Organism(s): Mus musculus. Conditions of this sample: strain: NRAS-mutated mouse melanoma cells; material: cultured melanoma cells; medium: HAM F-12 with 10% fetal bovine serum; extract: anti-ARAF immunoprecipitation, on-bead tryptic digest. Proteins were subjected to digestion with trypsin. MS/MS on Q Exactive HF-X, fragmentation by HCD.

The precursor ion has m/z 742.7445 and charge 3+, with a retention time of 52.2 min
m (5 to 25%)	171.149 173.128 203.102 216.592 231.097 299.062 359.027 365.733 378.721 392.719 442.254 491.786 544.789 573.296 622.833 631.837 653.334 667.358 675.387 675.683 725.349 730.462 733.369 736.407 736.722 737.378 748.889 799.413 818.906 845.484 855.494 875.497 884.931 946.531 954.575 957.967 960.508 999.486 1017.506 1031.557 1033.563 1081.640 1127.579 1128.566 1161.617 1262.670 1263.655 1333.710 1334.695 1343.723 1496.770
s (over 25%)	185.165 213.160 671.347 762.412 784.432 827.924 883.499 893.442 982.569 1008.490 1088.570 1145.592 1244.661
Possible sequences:
1) IRAENSLVVVGGADDNLRISK 99%
Chemical formula: C94H164N30O32
Calculated monoisotopic mass: 2225.2128 Da
Share of listed intensity explained: 53%
Bond coverage: 10 of 20
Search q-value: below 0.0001
Species: Mus musculus
Measured neutral mass: 2225.212 Da
Stretches of unproven order: I1-S6, N16-K21
Fragment matches:
mz,ion
365.73,y6++
392.72,b7++
442.25,b8++
491.79,b9++
544.79,y10++
573.30,y11++
622.83,y12++
653.33,b6-H2O+
671.35,b6+
730.46,y6+
748.89,b15++
784.43,b7+
845.48,y7+
883.50,b8+
954.58,a9+
960.51,y8+
982.57,b9+
1031.56,y9+
1081.64,b10+
1088.57,y10+
1127.58,y11-H2O+
1128.57,y11-NH3+
1145.59,y11+
1244.66,y12+
1343.72,y13+
1496.77,b15+
Likely co-fragmented peptide: LVTEMGTYATQSALSSSRPTK (3+), giving b2+ 213.16, y7+ 762.41, y8+ 875.50, y9+ 946.53, y10+ 1033.56, y11+ 1161.62, y12+ 1262.67, y13+ 1333.71